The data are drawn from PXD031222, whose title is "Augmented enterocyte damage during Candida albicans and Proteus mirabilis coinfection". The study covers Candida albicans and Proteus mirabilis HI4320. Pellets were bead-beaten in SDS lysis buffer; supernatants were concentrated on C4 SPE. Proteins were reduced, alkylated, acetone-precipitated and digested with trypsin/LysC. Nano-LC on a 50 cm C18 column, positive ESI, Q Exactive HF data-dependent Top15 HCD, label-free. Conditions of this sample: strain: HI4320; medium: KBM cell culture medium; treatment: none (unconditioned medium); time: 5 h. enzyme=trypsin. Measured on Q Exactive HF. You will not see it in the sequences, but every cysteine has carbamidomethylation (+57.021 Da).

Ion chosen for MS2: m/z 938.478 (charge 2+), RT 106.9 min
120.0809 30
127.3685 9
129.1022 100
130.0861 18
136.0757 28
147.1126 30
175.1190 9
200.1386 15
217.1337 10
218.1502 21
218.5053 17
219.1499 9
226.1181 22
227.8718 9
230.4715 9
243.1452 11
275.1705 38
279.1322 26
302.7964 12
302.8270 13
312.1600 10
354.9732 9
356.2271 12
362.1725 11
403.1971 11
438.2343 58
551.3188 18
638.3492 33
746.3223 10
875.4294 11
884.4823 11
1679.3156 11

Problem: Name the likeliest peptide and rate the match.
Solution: KNIDEYTQFVSIYGAK
P(correct): 99%

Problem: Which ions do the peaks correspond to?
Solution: imm(F) = 120.08, y1-H2O = 129.10, y1-NH3 = 130.09, imm(Y) = 136.08, y1 = 147.11, y2-H2O = 200.14, y2 = 218.15, b2-NH3 = 226.12, b2 = 243.15, y3 = 275.17, b3 = 356.23, y4 = 438.23, y5 = 551.32, y6 = 638.35, y8 = 884.48

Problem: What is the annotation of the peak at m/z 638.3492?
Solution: m/z 638.3492 is identified as y6, representing the last 6 residues (SIYGAK), charge 1+.

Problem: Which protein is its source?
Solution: Aspartate--tRNA ligase (aspS, B4ETP3, Proteus mirabilis), residues 332 to 347.

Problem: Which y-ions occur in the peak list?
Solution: y1, y2, y3, y4, y5, y6 and y8.

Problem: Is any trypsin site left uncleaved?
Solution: 1, after K1.